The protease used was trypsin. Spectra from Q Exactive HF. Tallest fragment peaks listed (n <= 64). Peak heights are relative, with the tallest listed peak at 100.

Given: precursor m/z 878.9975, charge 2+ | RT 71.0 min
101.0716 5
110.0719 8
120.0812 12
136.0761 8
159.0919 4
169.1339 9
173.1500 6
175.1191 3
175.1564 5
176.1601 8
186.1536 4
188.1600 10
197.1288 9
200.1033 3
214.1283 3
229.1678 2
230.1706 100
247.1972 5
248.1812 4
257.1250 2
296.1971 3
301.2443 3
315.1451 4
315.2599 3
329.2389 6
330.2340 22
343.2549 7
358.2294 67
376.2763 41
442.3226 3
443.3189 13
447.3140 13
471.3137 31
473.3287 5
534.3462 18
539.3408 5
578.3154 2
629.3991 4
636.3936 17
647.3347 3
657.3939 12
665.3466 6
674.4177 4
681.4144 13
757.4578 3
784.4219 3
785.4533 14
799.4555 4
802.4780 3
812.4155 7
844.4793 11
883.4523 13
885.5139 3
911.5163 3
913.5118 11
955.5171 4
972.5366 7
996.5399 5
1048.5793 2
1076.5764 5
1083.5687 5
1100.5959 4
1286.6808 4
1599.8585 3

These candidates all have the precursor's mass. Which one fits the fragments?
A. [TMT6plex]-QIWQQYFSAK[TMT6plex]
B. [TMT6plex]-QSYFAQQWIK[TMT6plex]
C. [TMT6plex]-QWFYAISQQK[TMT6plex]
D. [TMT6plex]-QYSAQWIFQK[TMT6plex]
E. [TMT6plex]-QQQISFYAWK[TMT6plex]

[TMT6plex]-QIWQQYFSAK[TMT6plex], option A. Tally of matched b and y ions: 14 for A, 2 for B, 2 for C, 2 for D and 2 for E.

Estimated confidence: 99%
Assignments: 101.0716: imm(Q), 120.0812: imm(F), 136.0761: imm(Y), 159.0919: imm(W), 230.1706: intact tag, 257.1250: int QQ, 315.1451: int WQ, 330.2340: a1, 358.2294: b1, 376.2763: y1, 443.3189: a2, 447.3140: y2, 471.3137: b2, 534.3462: y3, 629.3991: a3, 657.3939: b3, 681.4144: y4, 757.4578: a4, 785.4533: b4, 844.4793: y5, 885.5139: a5, 913.5118: b5, 955.5171: y6-NH3, 972.5366: y6, 1048.5793: a6, 1076.5764: b6, 1083.5687: y7-NH3, 1100.5959: y7, 1286.6808: y8